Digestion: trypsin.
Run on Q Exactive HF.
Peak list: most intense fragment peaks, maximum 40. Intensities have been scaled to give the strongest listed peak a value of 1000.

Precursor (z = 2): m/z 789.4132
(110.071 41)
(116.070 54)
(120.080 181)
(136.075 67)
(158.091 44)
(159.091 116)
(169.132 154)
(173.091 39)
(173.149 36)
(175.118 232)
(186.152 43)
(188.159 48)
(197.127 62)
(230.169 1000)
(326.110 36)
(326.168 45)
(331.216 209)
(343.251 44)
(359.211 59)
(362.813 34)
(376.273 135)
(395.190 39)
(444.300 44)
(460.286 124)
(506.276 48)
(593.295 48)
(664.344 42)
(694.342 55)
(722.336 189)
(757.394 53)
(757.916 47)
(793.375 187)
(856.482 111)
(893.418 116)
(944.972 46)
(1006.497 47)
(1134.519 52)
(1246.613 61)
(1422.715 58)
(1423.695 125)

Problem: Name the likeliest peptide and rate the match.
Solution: (tmt)-TLC(mmts)EAPVESVVR - 99%

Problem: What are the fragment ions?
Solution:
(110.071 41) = ?
(116.070 54) = ?
(120.080 181) = ?
(136.075 67) = ?
(158.091 44) = y1-NH3
(159.091 116) = ?
(169.132 154) = ?
(173.091 39) = ?
(173.149 36) = ?
(175.118 232) = y1
(186.152 43) = ?
(188.159 48) = ?
(197.127 62) = ?
(230.169 1000) = whole tag
(326.110 36) = ?
(326.168 45) = PVE internal
(331.216 209) = b1
(343.251 44) = ?
(359.211 59) = ?
(362.813 34) = ?
(376.273 135) = ?
(395.190 39) = ?
(444.300 44) = b2
(460.286 124) = y4
(506.276 48) = ?
(593.295 48) = b3
(664.344 42) = ?
(694.342 55) = a4
(722.336 189) = b4
(757.394 53) = ?
(757.916 47) = ?
(793.375 187) = b5
(856.482 111) = y8
(893.418 116) = ?
(944.972 46) = ?
(1006.497 47) = ?
(1134.519 52) = y10
(1246.613 61) = ?
(1422.715 58) = ?
(1423.695 125) = ?

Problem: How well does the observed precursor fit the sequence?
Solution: The m/z should be 789.4151 in theory, so the error is -2.4 ppm.

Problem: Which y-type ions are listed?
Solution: y1, y4, y8 and y10.